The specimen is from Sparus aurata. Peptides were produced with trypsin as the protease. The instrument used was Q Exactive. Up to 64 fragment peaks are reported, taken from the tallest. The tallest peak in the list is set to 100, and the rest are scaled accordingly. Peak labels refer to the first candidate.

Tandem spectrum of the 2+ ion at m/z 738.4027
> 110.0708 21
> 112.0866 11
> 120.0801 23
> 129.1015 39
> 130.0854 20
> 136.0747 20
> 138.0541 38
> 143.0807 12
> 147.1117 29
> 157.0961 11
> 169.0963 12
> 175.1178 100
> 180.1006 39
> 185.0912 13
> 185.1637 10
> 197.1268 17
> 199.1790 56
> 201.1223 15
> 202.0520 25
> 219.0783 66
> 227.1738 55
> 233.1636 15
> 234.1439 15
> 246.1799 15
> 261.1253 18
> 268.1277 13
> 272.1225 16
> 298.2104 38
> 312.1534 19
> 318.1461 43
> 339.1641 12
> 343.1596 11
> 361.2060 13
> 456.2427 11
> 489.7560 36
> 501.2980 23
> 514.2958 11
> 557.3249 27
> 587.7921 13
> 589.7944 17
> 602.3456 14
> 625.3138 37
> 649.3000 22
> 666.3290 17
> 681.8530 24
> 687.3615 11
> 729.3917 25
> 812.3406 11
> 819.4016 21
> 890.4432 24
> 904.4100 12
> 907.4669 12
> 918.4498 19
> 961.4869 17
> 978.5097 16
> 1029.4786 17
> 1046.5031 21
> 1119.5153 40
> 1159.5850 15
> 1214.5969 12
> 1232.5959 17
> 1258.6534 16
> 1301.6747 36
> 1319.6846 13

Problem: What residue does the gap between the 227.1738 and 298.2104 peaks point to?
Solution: Peak-to-peak difference 71.0366; matches alanine (A), residue mass 71.0371.

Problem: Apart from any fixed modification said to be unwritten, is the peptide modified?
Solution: The answer is no.

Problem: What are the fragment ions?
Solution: 175.1178 y(1), 199.1790 a(2), 227.1738 b(2), 129.1015 VG-CO internal, 298.2104 b(3), 625.3138 y(12)²⁺, 489.7560 y(9)²⁺, 1301.6747 b(13), 729.3917 precursor-H2O²⁺, 681.8530 y(13)²⁺, 890.4432 y(8)-NH3, 649.3000 y(5)-NH3, 819.4016 y(7)-NH3, 136.0747 imm. Y, 666.3290 y(5), 589.7944 y(11)²⁺, 961.4869 y(9)-NH3, 1232.5959 y(12)-NH3, 978.5097 y(9), 272.1225 AAE internal, 143.0807 AA internal, 907.4669 y(8), 343.1596 AAEA internal, 112.0866 imm. R-NH3, 157.0961 VG internal

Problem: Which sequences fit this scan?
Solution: LLAAEAAAVGYRDR
Conf.: near certain, 99%

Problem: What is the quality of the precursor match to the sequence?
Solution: Calc. m/z 738.4019, error +1.1 ppm.